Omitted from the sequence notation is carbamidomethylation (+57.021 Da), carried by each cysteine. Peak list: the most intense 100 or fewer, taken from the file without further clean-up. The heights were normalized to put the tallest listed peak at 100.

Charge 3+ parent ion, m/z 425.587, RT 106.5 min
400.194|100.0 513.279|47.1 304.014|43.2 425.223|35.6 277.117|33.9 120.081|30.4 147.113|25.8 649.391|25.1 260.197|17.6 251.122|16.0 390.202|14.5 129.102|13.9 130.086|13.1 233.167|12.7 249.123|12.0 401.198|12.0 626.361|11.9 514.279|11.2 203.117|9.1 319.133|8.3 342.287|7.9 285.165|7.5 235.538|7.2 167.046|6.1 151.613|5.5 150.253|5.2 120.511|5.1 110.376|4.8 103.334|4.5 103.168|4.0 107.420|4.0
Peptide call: RQDLIFEILK (prob. 99%)
PTMs: none
Calculated mass: 1273.7394 Da
Matched intensity: 68%
Source protein: Transcription termination factor Rho (rho, A0AAI8QH47)
Protein positions: 44-53
Species: Helicobacter cinaedi
Neutral mass: 1273.739 Da
Stretches of unproven order: R1-Q2, F6-I8
Annotated peaks:
mz,ion
120.081,Imm-F
129.102,y1-H2O+
130.086,y1-NH3+
147.113,y1+
249.123,internal FE-CO
260.197,y2+
277.117,internal FE
285.165,b2+
390.202,internal IFE
400.194,b3+
401.198,b3+ isotope
513.279,b4+
514.279,b4+ isotope
626.361,b5+
649.391,y5+

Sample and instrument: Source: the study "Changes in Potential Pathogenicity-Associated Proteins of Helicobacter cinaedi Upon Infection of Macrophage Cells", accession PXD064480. Sample source (organism): Helicobacter cinaedi CCUG 18818 = ATCC BAA-847. The sample: strain: ATCC BAA-847. The peptides come from proteins digested with trypsin. Instrument | Q Exactive HF.